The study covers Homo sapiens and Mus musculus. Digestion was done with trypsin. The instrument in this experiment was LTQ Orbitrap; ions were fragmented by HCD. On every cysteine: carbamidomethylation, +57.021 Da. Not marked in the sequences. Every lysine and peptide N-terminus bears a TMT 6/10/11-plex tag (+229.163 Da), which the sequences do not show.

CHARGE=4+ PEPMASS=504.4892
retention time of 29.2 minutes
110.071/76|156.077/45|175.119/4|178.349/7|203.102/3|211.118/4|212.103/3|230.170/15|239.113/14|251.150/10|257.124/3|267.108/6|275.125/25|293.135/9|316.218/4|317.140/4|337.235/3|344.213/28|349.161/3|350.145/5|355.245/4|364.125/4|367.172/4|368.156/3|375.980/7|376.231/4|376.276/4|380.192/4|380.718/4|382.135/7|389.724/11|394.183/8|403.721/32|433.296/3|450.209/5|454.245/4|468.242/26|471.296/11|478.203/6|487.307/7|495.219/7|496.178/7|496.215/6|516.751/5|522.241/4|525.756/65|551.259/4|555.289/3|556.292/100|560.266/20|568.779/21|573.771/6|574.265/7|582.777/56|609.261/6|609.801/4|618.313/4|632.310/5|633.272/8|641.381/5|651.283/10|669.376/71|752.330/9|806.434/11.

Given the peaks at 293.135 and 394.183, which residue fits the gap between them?
The gap equals 101.048 and corresponds to threonine (T), which has a residue mass of 101.048.

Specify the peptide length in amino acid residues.
15 residues long.

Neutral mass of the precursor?
By the relation M = (m/z − 1.00728) × 4, M is 2013.928 Da.

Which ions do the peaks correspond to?
110.071 immonium H, 156.077 y1, 211.118 internal-TH-CO, 230.170 cleaved tag, 239.113 internal-TH, 251.150 internal-LH, 267.108 internal-HE, 275.125 y2-H2O, 293.135 y2, 316.218 a1, 317.140 y5-H2O²⁺, 344.213 b1, 349.161 internal-QTH-H2O, 364.125 internal-HED-H2O, 367.172 internal-QTH, 368.156 y6-NH3²⁺, 380.192 internal-LHE, 382.135 internal-HED, 394.183 y3, 403.721 b5²⁺, 468.242 b6²⁺, 495.219 internal-DLHE, 496.178 internal-HEDN, 496.215 internal-EQTH, 516.751 b7-H2O²⁺, 522.241 y4, 525.756 b7²⁺, 556.292 b3, 573.771 b8-H2O²⁺, 574.265 b8-NH3²⁺, 582.777 b8²⁺, 632.310 b9²⁺, 633.272 y5-H2O, 641.381 a4, 651.283 y5, 669.376 b4, 752.330 y6, 806.434 b5

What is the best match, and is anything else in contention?
1. NPDLHEDNVTEQTHH (0.99)

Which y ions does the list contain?
y1, y2, y3, y4, y5 and y6.

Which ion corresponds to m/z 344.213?
Ion b1 is the peak at m/z 344.213: the first residue (N), charge 1+.